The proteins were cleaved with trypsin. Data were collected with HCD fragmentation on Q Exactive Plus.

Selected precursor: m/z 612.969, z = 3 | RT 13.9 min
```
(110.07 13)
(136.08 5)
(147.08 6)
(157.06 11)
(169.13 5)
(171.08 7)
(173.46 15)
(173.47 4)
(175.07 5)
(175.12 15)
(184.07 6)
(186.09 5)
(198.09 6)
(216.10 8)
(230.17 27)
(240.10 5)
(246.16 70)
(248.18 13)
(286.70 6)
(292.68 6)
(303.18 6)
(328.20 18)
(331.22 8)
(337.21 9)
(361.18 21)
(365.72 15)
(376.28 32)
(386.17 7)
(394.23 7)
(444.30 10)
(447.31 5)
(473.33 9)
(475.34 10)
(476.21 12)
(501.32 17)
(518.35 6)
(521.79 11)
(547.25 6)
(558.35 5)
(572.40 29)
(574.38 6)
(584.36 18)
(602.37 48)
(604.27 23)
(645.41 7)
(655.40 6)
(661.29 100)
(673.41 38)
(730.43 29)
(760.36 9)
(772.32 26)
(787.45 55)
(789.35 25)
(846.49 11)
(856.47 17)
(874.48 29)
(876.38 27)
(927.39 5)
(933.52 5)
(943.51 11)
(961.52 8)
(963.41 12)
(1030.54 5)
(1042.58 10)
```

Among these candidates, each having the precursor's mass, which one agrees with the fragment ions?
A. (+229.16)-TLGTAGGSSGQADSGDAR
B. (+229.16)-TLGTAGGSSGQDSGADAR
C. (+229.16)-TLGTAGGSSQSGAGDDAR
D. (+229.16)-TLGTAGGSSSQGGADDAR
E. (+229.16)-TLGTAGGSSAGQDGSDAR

It's D: (+229.16)-TLGTAGGSSSQGGADDAR. Count of matched b and y ions: 14 for A, 14 for B, 17 for C, 19 for D and 14 for E.

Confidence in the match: 0.99
Matched peaks: 661.29 y7+, 246.16 y2+, 787.45 b7+, 602.37 b4+, 673.41 b5+, 874.48 b8+, 730.43 b6+, 876.38 y9+, 230.17 cleaved tag, 772.32 y8-NH3+, 789.35 y8+, 604.27 y6+, 361.18 y3+, 584.36 b4-H2O+, 856.47 b8-H2O+, 501.32 b3+, 175.12 y1+, 476.21 y4+, 963.41 y10+, 943.51 b9-H2O+, 157.06 SS-H2O internal, 846.49 a8+, 444.30 b2+, 473.33 a3+, 331.22 b1+, 216.10 SQ internal, 961.52 b9+, 386.17 y8-H2O++, 645.41 a5+, 574.38 a4+, 147.08 SS-CO internal, 547.25 y5+, 655.40 b5-H2O+, 198.09 SQ-H2O internal, 933.52 a9+, 186.09 QG internal, 175.07 SS internal, 1030.54 b10-H2O+